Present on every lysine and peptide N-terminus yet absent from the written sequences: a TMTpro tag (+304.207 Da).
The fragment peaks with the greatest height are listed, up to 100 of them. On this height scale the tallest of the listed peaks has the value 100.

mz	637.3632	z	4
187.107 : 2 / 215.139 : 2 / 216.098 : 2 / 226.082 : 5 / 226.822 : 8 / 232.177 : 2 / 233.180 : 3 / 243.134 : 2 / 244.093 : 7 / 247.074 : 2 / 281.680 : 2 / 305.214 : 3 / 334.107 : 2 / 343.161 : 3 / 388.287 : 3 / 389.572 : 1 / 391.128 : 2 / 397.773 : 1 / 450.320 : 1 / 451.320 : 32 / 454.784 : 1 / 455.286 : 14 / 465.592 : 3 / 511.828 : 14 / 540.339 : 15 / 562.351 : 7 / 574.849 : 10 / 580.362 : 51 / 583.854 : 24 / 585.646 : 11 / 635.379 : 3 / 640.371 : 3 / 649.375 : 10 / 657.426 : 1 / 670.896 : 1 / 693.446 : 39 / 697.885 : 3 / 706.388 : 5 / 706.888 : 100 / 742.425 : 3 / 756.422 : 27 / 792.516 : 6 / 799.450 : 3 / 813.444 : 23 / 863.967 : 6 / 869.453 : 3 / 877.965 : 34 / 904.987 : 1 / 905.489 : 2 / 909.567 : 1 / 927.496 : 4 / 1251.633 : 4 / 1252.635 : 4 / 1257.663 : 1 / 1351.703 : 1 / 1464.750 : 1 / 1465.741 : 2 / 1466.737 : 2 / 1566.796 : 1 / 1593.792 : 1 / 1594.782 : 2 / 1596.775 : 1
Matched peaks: 451.320 (y1 +K); 580.362 (y2 +E); 693.446 (y3 +I); 792.516 (y4 +V); 397.773 (b2++ +GK); 909.567 (b3 +D); 455.286 (b3++); 511.828 (b4++ +L); 540.339 (b5++ +G); 583.854 (b6++ +S); 649.375 (b7++ +M); 706.888 (b8++ +D); 756.422 (b9++ +V); 813.444 (b10++ +N); 877.965 (b11++ +E); 927.496 (b12++ +V); 562.351 (y2-H2O); 281.680 (y2-H2O++); 574.849 (b6-H2O++); 640.371 (b7-H2O++); 697.885 (b8-H2O++); 869.453 (b11-NH3++); 215.139 (int. IE-CO); 216.098 (int. NE-CO); 226.082 (int. NE-H2O); 243.134 (int. IE); 244.093 (int. NE); 247.074 (int. MD); 334.107 (int. SMD); 343.161 (int. VNE); 391.128 (int. GSMD); 305.214 (tag ion)
Best match: GKDLGSMDVNEVIEK
Estimated confidence: very strong, 99%
Mods: only the fixed ones | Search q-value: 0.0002 | Precursor neutral mass: 2545.424 Da

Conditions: Enzyme: trypsin. Acquisition instrument: Orbitrap Fusion Lumos.